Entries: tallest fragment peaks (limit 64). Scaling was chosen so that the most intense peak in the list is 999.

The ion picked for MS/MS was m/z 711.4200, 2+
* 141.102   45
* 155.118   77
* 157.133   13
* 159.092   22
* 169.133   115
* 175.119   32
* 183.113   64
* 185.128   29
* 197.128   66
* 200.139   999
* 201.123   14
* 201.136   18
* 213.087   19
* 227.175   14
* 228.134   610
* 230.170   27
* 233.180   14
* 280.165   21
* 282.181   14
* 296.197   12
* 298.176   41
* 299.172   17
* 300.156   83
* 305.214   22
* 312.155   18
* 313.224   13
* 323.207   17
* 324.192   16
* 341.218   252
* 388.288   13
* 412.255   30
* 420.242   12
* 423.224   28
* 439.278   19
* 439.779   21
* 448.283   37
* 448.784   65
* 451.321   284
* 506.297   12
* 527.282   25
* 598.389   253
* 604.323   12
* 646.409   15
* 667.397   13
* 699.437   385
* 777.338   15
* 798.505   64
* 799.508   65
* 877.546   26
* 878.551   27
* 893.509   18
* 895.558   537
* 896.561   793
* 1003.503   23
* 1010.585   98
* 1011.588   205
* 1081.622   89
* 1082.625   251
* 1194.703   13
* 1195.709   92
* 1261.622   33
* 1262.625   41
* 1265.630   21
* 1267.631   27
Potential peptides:
- NIIADPVTFK(+304.21): 0.99
Mods: a TMTpro tag on K10
Chemical formula: C60[13C]7H109N13[15N]2O18
Precursor mass error: +0.3 ppm
Intensity explained: 69%
Cleavages seen: 8 of 9
Interpreted peaks: 157.133 int IA-28; 169.133 int PV-28; 183.113 int VT-18; 185.128 int IA; 197.128 int PV; 200.139 a_2; 201.123 int VT; 213.087 int DP; 227.175 int II; 228.134 b_2; 280.165 int PVT-18; 298.176 int PVT; 300.156 int IAD; 305.214 whole tag; 312.155 int DPV; 313.224 a_3; 323.207 b_3-18; 324.192 b_3-17; 341.218 b_3; 412.255 b_4; 439.278 y_5-18(2+); 439.779 y_5-18(2+) iso1; 448.283 y_5(2+); 451.321 y_1; 527.282 b_5; 598.389 y_2; 699.437 y_3; 798.505 y_4; 799.508 y_4 iso1; 877.546 y_5-18; 878.551 y_5-18 iso1; 895.558 y_5; 1010.585 y_6; 1081.622 y_7; 1194.703 y_8

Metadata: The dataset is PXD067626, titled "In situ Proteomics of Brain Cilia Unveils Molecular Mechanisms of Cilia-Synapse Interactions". The sample comes from Mus musculus. The sample: extract: streptavidin-enriched biotinylated proteins; fraction: fraction 5. Cleaved with trypsin. Fragmentation was done with HCD.